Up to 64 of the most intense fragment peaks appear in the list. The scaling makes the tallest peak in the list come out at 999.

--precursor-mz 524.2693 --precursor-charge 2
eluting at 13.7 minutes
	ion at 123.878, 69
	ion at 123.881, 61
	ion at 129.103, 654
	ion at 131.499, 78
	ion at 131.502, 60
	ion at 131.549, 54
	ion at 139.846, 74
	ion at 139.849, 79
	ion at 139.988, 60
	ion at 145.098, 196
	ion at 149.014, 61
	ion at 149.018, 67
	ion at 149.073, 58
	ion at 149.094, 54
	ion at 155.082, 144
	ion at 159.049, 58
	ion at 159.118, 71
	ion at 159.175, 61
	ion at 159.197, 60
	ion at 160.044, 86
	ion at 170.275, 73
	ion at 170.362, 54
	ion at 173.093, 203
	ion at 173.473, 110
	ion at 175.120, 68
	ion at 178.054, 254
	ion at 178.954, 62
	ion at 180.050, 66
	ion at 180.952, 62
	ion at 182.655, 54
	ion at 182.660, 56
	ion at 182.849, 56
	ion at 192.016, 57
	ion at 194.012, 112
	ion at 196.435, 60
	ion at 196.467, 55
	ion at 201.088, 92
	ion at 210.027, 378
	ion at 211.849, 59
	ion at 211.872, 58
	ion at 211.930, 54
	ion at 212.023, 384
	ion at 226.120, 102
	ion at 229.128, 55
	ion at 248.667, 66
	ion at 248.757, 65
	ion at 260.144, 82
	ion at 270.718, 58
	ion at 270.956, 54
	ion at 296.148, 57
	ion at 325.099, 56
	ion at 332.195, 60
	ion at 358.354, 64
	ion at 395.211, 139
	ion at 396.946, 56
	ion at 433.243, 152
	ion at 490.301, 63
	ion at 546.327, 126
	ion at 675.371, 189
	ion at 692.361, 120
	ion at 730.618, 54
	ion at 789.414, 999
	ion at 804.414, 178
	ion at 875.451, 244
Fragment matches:
y1-H2O	129.103
a2	145.098
b2-H2O	155.082
b2	173.093
b3-H2O	226.120
y3	332.195
y4	433.243
y5	546.327
y6	675.371
y7	804.414
y8	875.451
Likeliest peptide: ATAEEITNAK
Match confidence: 0.99
Theoretical neutral mass: 1046.5244 Da; Precursor error: -0.3 ppm; Matched intensity: 30%; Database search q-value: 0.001; Protein match: Exported protein (KsCSTR_28510, A0A2C9CKJ6); Observed mass: 1046.524 Da; Peptide ends: one end was not made by the enzyme; Stretches of unproven order: A1-T2, N8-K10

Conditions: This one is from Candidatus Kuenenia stuttgartensis. French press lysis, SEC (Superdex 200, 100 mM ammonium bicarbonate), GAPDH internal standard, DTT/IAA, trypsin digestion, C18 desalting, nano-LC-MS/MS on Orbitrap Fusion, 60 min gradient. Experimental condition: run type: fraction series; strain: CSTR1; material: cell extract; extract: size exclusion fraction F17 (0.5 mL); fraction: F17. Protease: trypsin. Spectra were recorded on Orbitrap Fusion using HCD fragmentation.